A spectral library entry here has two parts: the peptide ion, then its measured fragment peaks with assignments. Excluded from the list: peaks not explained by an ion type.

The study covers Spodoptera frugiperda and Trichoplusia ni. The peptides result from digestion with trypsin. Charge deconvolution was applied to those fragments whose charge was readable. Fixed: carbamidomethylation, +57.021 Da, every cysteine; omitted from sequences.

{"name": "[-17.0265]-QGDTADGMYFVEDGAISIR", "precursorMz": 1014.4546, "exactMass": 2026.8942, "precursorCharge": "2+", "mz": [175.12, 367.13, 375.24, 385.14, 438.16, 616.38, 628.22, 731.41, 759.26, 860.44, 959.52, 1106.58, 1269.65, 1457.72], "intensity": [131, 377, 359, 338, 373, 450, 754, 299, 137, 579, 317, 875, 999, 287], "ion": ["y1", "b4-H2O", "y3", "b4", "b5-H2O", "y6", "b7", "y7", "b8", "y8", "y9", "y10", "y11", "y13"]}
How sure: 99%